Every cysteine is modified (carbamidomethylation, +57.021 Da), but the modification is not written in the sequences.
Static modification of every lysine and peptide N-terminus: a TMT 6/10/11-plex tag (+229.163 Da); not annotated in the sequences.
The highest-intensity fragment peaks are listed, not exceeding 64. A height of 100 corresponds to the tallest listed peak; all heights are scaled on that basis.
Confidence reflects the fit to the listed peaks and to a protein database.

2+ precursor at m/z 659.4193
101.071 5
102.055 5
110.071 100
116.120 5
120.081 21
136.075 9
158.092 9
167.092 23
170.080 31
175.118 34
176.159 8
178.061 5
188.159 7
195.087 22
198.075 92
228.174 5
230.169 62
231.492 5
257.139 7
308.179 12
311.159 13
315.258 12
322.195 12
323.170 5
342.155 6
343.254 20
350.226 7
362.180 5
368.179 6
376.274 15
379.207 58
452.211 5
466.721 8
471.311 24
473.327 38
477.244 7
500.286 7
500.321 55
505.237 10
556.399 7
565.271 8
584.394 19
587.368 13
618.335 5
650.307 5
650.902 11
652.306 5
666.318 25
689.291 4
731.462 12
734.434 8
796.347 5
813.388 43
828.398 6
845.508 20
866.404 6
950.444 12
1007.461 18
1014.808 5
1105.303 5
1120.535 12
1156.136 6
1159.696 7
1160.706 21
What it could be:
- LQLFNPK (almost certain, 99%)
Modifications: only the fixed ones
Molecular formula: C57[13C]8H106N12[15N]2O14
Theoretical neutral mass: 1316.8222 Da
Error: +1.4 ppm
Bond coverage: 6 of 6
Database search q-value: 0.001
Measured neutral mass: 1316.824 Da
Residues the ladder does not order: none
Labelled peaks:
101.071 5 imm Q
102.055 5 ?
110.071 100 ?
116.120 5 ?
120.081 21 imm F
136.075 9 ?
158.092 9 ?
167.092 23 ?
170.080 31 ?
175.118 34 ?
176.159 8 ?
178.061 5 ?
188.159 7 ?
195.087 22 ?
198.075 92 ?
228.174 5 ?
230.169 62 cleaved tag
231.492 5 ?
257.139 7 ?
308.179 12 ?
311.159 13 ?
315.258 12 a1
322.195 12 ?
323.170 5 ?
342.155 6 ?
343.254 20 b1
350.226 7 ?
362.180 5 ?
368.179 6 ?
376.274 15 y1
379.207 58 ?
452.211 5 ?
466.721 8 ?
471.311 24 b2
473.327 38 y2
477.244 7 ?
500.286 7 ?
500.321 55 ?
505.237 10 ?
556.399 7 a3
565.271 8 ?
584.394 19 b3
587.368 13 y3
618.335 5 ?
650.307 5 ?
650.902 11 precursor-NH3²⁺
652.306 5 ?
666.318 25 ?
689.291 4 ?
731.462 12 b4
734.434 8 y4
796.347 5 ?
813.388 43 ?
828.398 6 ?
845.508 20 b5
866.404 6 ?
950.444 12 ?
1007.461 18 ?
1014.808 5 ?
1105.303 5 ?
1120.535 12 ?
1156.136 6 ?
1159.696 7 ?
1160.706 21 ?

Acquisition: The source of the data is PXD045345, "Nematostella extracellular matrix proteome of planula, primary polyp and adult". Source species: Nematostella vectensis. Enzyme used for proteolysis: trypsin. The instrument used was Q Exactive.